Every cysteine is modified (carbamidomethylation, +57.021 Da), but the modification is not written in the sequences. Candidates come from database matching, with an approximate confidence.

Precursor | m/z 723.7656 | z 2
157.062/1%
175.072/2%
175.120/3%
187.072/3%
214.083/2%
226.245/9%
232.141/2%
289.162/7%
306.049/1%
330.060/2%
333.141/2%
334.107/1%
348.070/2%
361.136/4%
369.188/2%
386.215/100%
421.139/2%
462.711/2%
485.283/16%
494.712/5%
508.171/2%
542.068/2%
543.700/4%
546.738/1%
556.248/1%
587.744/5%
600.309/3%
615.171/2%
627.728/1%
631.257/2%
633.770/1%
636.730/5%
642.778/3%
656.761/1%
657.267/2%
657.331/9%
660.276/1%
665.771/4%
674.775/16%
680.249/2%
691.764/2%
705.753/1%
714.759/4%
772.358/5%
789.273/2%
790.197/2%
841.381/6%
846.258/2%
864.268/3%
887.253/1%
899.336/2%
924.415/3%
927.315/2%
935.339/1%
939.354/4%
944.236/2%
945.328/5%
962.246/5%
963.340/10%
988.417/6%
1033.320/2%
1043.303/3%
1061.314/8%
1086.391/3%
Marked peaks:
m/z 175.120: y1 +R
m/z 232.141: y2 +G
m/z 289.162: y3 +G
m/z 386.215: y4 +P
m/z 485.283: y5 +V
m/z 600.309: y6 +D
m/z 657.331: y7 +G
m/z 772.358: y8 +D
m/z 939.354: y9 +S(ph)
m/z 1086.391: y10 +M(ox)
m/z 543.700: y10++
m/z 636.730: y12++ +GE
m/z 680.249: y13++ +S
m/z 175.072: b2 +SS
m/z 361.136: b4 +GE
m/z 508.171: b5 +M(ox)
m/z 790.197: b7 +S(ph)D
m/z 962.246: b9 +GD
m/z 1061.314: b10 +V
m/z 369.188: y4-NH3
m/z 841.381: y9-H3PO4
m/z 988.417: y10-H3PO4
m/z 494.712: y10-H3PO4++
m/z 587.744: y12-H3PO4++
m/z 627.728: y12-H2O++
m/z 631.257: y13-H3PO4++
m/z 157.062: b2-H2O
m/z 214.083: b3-H2O
m/z 864.268: b9-H3PO4
m/z 944.236: b9-H2O
m/z 963.340: b10-H3PO4
m/z 1043.303: b10-H2O
m/z 333.141: a4
m/z 1033.320: a10
m/z 674.775: p-H3PO4++
m/z 691.764: p-CH4SO++
m/z 714.759: p-H2O++
m/z 187.072: internal GE
m/z 334.107: internal GEM(ox)
m/z 421.139: internal SGEM(ox)
Interpretation: SSGEM(ox)S(ph)DGDVPGGR, high
Mods: oxidation on M5 and phosphorylation on S6
Elemental formula: C51H84N17O28PS
Calculated mass: 1445.5130 Da
Matched intensity: 83%
Bond coverage: 12 of 13
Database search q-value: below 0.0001
Precursor neutral mass: 1445.517 Da

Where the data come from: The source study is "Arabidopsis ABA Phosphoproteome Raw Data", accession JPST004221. The sample analysed here came from Arabidopsis thaliana. Experimental condition: strain: Col-0; genotype: wild type; material: shoot; treatment: abscisic acid (ABA); dose: 50 µM; time: 90 min; extract: phosphopeptide enrichment (HAMMOC). Enzyme: trypsin. Fragmentation by HCD; spectra measured on Q Exactive.